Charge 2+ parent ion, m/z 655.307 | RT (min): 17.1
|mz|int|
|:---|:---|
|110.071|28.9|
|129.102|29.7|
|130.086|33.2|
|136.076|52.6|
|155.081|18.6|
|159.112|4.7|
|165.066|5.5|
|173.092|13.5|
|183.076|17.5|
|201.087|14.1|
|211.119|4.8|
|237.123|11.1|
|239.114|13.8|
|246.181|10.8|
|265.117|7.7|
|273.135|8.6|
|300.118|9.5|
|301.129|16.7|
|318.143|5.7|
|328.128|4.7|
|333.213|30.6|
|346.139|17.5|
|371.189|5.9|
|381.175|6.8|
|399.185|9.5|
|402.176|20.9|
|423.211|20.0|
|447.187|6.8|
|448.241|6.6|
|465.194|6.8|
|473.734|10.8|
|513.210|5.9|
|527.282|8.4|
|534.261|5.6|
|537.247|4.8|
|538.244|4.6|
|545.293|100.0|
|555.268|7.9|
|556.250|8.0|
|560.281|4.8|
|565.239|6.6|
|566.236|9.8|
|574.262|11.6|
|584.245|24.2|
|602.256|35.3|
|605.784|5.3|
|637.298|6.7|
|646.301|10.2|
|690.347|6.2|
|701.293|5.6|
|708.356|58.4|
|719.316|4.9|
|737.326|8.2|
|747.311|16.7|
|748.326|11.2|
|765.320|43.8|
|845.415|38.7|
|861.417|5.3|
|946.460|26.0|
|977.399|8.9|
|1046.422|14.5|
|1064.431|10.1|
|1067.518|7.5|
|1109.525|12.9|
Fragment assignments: 845.415 -> y7+ | 423.211 -> y7++ | 946.460 -> y8+ +T | 473.734 -> y8++ | 465.194 -> b4+ | 346.139 -> b3-H2O+ | 646.301 -> parent-H2O++
Matches:
- ESFTNGEWLAR | 0.85
- something else | 0.15
Modified residues: none | Theoretical neutral mass: 1308.6099 Da | Matched intensity: 13% | Backbone bonds with an ion: 2 of 10 | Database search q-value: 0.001 | From protein: Uncharacterized protein (Lnpep, Q3TA05) | Species: Mus musculus | Residues the ladder does not order: E1-F3, N5-R11

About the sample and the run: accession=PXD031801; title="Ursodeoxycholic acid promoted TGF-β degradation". The biological source of the sample is Mus musculus. The digest was prepared with trypsin. Spectra were recorded on Orbitrap Fusion Lumos using HCD fragmentation.